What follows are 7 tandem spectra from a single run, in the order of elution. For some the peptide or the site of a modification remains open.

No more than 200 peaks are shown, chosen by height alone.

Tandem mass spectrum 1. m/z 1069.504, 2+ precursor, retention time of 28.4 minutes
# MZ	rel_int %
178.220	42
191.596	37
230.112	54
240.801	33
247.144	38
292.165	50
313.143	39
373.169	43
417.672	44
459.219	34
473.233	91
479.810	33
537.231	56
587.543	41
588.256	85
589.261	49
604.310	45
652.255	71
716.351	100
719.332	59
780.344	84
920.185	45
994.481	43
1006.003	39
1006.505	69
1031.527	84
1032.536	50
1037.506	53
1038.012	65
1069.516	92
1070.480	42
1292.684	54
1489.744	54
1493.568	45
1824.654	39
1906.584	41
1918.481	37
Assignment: KYTQM(+15.99)DFLTTIKDM(+15.99)QDK 0.90
Formula: C92H148N22O32S2
Peaks accounted for: 716.351 is y6-CH4SO; 473.233 is y4-CH4SO; 588.256 is y5-CH4SO; 1031.527 is y9-CH4SO; 780.344 is y6; 652.255 is y5; 1038.012 is precursor-CH4SO^2+ iso1; 719.332 is b6-CH4SO; 537.231 is y4; 1037.506 is precursor-CH4SO^2+; 292.165 is b2; 1032.536 is y9-CH4SO iso1; 589.261 is y5-CH4SO iso1; 994.481 is y8; 373.169 is y3-NH3

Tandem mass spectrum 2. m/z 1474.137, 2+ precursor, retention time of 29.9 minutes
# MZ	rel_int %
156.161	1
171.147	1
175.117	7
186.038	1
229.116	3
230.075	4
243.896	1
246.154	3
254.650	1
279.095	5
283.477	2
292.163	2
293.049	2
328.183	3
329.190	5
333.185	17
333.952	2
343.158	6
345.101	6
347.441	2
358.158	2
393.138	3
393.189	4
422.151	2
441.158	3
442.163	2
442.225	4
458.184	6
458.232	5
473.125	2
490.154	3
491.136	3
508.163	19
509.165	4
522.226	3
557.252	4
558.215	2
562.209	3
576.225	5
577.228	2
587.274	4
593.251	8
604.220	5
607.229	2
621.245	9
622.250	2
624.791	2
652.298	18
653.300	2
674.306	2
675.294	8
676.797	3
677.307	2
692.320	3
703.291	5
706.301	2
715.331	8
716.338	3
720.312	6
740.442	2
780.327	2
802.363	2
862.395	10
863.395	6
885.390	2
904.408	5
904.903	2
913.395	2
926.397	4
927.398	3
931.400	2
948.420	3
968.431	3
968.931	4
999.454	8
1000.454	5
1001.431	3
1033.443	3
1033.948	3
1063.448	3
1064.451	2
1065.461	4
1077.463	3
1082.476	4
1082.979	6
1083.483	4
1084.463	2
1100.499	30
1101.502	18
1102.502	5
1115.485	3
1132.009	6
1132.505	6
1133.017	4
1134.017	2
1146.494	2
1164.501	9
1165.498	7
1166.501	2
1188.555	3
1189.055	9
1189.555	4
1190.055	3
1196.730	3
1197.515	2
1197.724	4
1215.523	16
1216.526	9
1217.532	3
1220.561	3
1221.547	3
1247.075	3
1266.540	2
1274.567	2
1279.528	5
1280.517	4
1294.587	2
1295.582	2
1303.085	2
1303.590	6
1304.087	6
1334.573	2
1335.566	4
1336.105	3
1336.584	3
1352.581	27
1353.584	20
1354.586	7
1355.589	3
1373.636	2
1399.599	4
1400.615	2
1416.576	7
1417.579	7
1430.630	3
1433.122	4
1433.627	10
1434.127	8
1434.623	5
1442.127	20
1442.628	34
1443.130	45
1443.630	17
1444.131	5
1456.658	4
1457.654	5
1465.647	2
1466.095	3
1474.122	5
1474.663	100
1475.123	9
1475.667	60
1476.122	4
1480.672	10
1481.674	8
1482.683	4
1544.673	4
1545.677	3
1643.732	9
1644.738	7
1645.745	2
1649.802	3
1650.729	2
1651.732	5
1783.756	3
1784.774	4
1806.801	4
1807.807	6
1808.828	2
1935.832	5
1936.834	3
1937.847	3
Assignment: YDNDLVVEEYYKHDTHFQEEM(+15.99)AR 0.99
Formula: C129H183N33O45S
Peaks accounted for: 1443.130 is precursor-CH4SO^2+ iso2; 1442.628 is precursor-CH4SO^2+ iso1; 1100.499 is y9-CH4SO; 1352.581 is y11-CH4SO; 1353.584 is y11-CH4SO iso1; 1442.127 is precursor-CH4SO^2+; 508.163 is b4; 1101.502 is y9-CH4SO iso1; 1443.630 is precursor-CH4SO^2+ iso3; 1215.523 is y10-CH4SO; 862.395 is y7-CH4SO; 1480.672 is y12-CH4SO; 1164.501 is y9; 1216.526 is y10-CH4SO iso1; 1643.732 is y13-CH4SO; 621.245 is b5; 1481.674 is y12-CH4SO iso1; 999.454 is y8-CH4SO; 593.251 is a5; 715.331 is y6-CH4SO; 1354.586 is y11-CH4SO iso2; 1644.738 is y13-CH4SO iso1; 1165.498 is y9 iso1; 175.117 is y1; 1416.576 is y11; 1417.579 is y11 iso1; 343.158 is int(NDL); 458.184 is int(DNDL); 1807.807 is y14-CH4SO iso1; 863.395 is y7-CH4SO iso1; 345.101 is int(DND); 720.312 is b6; 458.232 is y4-CH4SO; 329.190 is y3-CH4SO; 279.095 is b2; 1935.832 is y15-CH4SO; 1102.502 is y9-CH4SO iso2; 1000.454 is y8-CH4SO iso1; 1279.528 is y10; 703.291 is b6-NH3; 604.220 is b5-NH3; 442.225 is int(NDLV); 509.165 is b4 iso1; 1806.801 is y14-CH4SO; 1544.673 is y12; 926.397 is y7; 1482.683 is y12-CH4SO iso2; 587.274 is y5-CH4SO; 393.189 is y3; 1784.774 is b14 iso1; 328.183 is int(DLV); 1937.847 is y15-CH4SO iso2; 1220.561 is y19^2+; 1217.532 is y10-CH4SO iso2; 716.338 is y6-CH4SO iso1; 490.154 is b4-H2O; 1936.834 is y15-CH4SO iso1; 927.398 is y7 iso1; 1355.589 is y11-CH4SO iso3; 522.226 is y4; 491.136 is b4-NH3; 1783.756 is b14; 1188.555 is y19-CH4SO^2+; 948.420 is b8; 692.320 is a6; 1545.677 is y12 iso1; 393.138 is b3; 246.154 is y2; 1077.463 is b9; 1063.448 is y8; 1645.745 is y13-CH4SO iso2; 622.250 is b5 iso1; 1650.729 is b13-H2O; 422.151 is int(EEY); 1064.451 is y8 iso1; 931.400 is b8-NH3; 358.158 is int(VEE); 1146.494 is y9-H2O; 1166.501 is y9 iso2; 802.363 is b7-NH3

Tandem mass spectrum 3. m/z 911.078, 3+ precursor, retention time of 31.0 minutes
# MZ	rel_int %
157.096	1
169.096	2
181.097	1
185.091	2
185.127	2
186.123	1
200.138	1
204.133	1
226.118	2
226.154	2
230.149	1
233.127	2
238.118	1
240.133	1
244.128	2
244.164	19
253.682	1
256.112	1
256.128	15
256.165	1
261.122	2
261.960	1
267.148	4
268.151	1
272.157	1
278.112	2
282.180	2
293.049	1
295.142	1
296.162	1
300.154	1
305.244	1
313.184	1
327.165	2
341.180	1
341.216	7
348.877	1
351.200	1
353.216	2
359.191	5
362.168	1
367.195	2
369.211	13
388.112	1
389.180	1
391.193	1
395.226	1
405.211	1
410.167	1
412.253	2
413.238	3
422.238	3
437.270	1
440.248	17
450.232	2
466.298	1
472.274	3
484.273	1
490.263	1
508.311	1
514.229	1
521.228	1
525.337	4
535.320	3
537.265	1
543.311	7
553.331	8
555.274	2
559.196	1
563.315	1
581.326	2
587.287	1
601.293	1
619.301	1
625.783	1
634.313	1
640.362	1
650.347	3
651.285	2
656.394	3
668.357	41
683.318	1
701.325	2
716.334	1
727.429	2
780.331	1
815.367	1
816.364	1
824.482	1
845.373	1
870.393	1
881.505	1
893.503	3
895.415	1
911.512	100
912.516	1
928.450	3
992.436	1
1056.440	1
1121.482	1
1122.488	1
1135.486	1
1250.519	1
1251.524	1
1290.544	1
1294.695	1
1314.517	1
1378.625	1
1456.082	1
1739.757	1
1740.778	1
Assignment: FFDKYNIPYTKEEFEEHM(+15.99)YGK 0.90
Formula: C128H175N27O38S
Peaks accounted for: 267.148 is a2; 928.450 is b7; 450.232 is y4-CH4SO; 367.195 is y3; 651.285 is y5; 701.325 is b5; 261.122 is b4-NH3^2+; 1250.519 is y10-CH4SO; 992.436 is y8-CH4SO; 815.367 is b6; 587.287 is y5-CH4SO; 1122.488 is y9-CH4SO iso1; 204.133 is y2; 1251.524 is y10-CH4SO iso1; 1121.482 is y9-CH4SO; 683.318 is b5-H2O; 1314.517 is y10; 295.142 is b2; 514.229 is y4; 845.373 is y7-CH4SO; 1378.625 is y11-CH4SO; 1056.440 is y8; 716.334 is y6-CH4SO; 816.364 is b6 iso1; 410.167 is b3; 780.331 is y6; 186.123 is y2-H2O; 268.151 is a2 iso1

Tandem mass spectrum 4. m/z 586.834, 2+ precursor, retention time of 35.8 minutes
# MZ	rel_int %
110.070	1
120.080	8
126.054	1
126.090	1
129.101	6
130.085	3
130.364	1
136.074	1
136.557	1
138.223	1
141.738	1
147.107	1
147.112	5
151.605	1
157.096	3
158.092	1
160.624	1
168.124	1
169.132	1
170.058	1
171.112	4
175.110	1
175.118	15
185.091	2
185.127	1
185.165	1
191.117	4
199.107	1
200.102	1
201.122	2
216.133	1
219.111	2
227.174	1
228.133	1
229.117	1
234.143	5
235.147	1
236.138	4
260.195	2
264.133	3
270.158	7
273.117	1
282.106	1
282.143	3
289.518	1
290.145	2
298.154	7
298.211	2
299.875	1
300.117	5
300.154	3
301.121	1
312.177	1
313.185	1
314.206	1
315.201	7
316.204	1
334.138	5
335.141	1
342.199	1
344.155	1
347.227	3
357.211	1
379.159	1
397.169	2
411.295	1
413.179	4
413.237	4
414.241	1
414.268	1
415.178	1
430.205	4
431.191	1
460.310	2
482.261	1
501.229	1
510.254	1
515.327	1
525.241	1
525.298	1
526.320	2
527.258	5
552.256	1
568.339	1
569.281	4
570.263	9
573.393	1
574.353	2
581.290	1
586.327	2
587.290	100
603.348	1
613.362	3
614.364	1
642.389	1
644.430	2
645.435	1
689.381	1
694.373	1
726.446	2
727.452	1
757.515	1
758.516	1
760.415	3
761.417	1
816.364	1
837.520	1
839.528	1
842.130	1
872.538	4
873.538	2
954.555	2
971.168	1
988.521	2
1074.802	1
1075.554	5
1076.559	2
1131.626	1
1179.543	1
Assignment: FADLLAQVPAK 0.99
Formula: C55H89N13O15
Peaks accounted for: 120.080 is Imm-F; 315.201 is y3; 129.101 is y1-H2O; 147.112 is y1; 334.138 is b3; 191.117 is a2; 413.237 is int(ADLL); 300.154 is int(ADL); 130.085 is y1-NH3; 613.362 is y6; 201.122 is y2-NH3; 726.446 is y7; 954.555 is y9; 298.211 is int(LLA); 219.111 is b2; 316.204 is y3 iso1; 414.268 is y4; 614.364 is y6 iso1; 727.452 is y7 iso1; 342.199 is int(DLL); 313.185 is int(LAQ); 525.298 is y5-NH3; 414.241 is int(ADLL) iso1; 839.528 is y8; 335.141 is b3 iso1

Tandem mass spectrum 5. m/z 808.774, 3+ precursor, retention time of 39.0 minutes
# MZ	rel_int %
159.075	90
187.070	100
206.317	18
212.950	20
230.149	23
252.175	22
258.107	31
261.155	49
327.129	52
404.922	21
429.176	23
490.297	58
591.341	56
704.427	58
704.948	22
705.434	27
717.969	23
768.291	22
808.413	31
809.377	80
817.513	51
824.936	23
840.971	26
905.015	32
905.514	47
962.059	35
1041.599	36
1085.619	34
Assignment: DAASASIYGARAAFGVVLITTKGGK 0.90
Formula: C108H178N30O33
Peaks accounted for: 187.070 is b2; 159.075 is a2; 704.427 is y7; 490.297 is y5; 591.341 is y6; 327.129 is b4-H2O; 817.513 is y8; 261.155 is y3; 905.514 is y18^2+ iso1; 905.015 is y18^2+; 258.107 is b3; 705.434 is y7 iso1; 230.149 is int(TK)

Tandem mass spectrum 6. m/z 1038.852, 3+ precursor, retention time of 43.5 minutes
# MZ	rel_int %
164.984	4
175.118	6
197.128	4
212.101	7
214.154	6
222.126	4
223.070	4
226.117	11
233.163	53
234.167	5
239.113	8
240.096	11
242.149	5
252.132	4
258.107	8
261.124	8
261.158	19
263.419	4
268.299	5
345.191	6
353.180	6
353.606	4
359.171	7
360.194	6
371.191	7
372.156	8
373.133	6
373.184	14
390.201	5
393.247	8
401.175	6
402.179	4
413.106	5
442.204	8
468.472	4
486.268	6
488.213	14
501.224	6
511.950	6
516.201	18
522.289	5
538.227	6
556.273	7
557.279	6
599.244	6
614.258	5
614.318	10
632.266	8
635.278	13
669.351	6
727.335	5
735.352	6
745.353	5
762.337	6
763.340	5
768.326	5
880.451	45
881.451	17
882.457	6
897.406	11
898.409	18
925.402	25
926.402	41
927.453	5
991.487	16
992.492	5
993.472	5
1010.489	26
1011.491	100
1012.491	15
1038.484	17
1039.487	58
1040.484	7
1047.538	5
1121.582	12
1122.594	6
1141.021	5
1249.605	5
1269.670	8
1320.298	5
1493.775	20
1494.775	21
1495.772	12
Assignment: FIEQIMVIGEGEKM(+15.99)PGAFIQPNFEFVK 0.70; FIEQIM(+15.99)VIGEGEKMPGAFIQPNFEFVK 0.20
Peaks accounted for (top candidate): 233.163 is a2; 880.451 is y7; 1494.775 is y13 iso1; 1493.775 is y13; 261.158 is b2; 881.451 is y7 iso1; 991.487 is y8-NH3; 373.184 is int(PGAF); 488.213 is int(PNFE); 635.278 is int(PNFEF); 1121.582 is y9; 1495.772 is y13 iso2; 226.117 is int(PGA); 614.318 is b5-NH3; 393.247 is y3; 371.191 is int(IEQ); 359.171 is int(PNF); 1122.594 is y9 iso1; 353.180 is int(IEQ-H2O); 882.457 is y7 iso2; 373.133 is int(GEGE); 669.351 is y5; 538.227 is int(NFEF); 486.268 is int(FIQP); 390.201 is b3; 745.353 is b6-NH3; 992.492 is y8-NH3 iso1; 234.167 is a2 iso1; 522.289 is y4; 197.128 is y3^2+

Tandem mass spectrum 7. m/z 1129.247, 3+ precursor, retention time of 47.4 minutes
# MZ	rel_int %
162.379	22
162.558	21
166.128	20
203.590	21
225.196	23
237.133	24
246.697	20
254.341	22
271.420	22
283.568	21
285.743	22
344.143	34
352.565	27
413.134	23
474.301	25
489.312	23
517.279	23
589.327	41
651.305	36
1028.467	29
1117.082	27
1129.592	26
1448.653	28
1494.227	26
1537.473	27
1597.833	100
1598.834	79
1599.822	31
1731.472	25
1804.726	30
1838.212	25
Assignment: DDLVAHVYDVTYGVIKPEDNLVIIDDSIVR 0.60
Peaks accounted for: 1597.833 is y14; 1598.834 is y14 iso1; 589.327 is y5; 651.305 is b6; 344.143 is b3; 1028.467 is b9; 1448.653 is b13; 474.301 is y4

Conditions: The analysed material came from Flavobacterium johnsoniae UW101. Experimental condition: strain: UW101; material: soluble fraction; extract: SDS-PAGE gel bands, trypsin digest. Protein cleavage by trypsin. Instrument | Orbitrap Fusion Lumos.